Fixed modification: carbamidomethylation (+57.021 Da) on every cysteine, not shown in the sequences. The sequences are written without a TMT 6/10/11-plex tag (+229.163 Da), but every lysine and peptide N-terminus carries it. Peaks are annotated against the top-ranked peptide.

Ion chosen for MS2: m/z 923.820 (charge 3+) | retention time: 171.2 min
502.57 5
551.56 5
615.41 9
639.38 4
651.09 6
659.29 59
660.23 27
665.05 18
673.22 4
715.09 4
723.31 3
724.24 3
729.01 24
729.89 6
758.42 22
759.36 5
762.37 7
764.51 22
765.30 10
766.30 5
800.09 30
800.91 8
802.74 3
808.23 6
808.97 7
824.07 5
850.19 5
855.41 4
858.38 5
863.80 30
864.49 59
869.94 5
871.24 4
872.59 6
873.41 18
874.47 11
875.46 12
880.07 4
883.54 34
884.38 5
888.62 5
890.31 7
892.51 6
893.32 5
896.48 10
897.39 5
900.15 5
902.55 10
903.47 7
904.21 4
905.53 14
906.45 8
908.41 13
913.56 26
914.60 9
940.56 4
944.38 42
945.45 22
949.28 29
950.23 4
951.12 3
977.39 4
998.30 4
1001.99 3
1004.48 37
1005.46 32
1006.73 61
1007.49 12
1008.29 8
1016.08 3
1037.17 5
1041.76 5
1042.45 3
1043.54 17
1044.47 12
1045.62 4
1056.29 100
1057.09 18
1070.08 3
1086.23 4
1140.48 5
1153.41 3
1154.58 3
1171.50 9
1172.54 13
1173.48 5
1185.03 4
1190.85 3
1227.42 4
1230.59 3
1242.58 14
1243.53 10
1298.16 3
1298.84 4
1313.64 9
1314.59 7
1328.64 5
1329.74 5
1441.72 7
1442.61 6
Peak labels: 659.29 is y6, 758.42 is y7, 873.41 is y8, 944.38 is y9, 1043.54 is y10, 1171.50 is y11, 1242.58 is y12, 1313.64 is y13, 1441.72 is y14, 883.54 is y17 2+, 762.37 is b4, 875.46 is b5, 615.41 is b8 2+, 1328.64 is b9, 665.05 is b9 2+, 729.01 is b10 2+, 764.51 is b11 2+, 800.09 is b12 2+, 863.80 is b13 2+, 913.56 is b14 2+, 949.28 is b15 2+, 1006.73 is b16 2+, 1056.29 is b17 2+, 1298.16 is b22 2+, 1004.48 is b6 or y19 2+, 660.23 is y6 iso1, 759.36 is y7 iso1, 874.47 is y8 iso1, 945.45 is y9 iso1, 1044.47 is y10 iso1, 1243.53 is y12 iso1, 1314.59 is y13 iso1, 1442.61 is y14 iso1
Proposed peptides:
- FTFHLEPQVQAAQVADVPATSQR, probability 0.99
Modifications: only the fixed ones | Formula: C121[13C]4H194N33[15N]O37 | Theoretical neutral mass: 2768.4449 Da | Explained intensity: 62% | Cleavages seen: 14 of 22 | Precursor neutral mass: 2768.438 Da | Stretches of unproven order: F1-H4, P7-Q8, P18-Q22

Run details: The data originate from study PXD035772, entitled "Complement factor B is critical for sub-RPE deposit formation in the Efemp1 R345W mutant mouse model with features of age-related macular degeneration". Sample source (organism): Mus musculus. Enzyme used for proteolysis: trypsin. MS instrument: Orbitrap Fusion Lumos | fragmentation: CID. Fragments were measured at unit resolution, so match them within 0.5 m/z.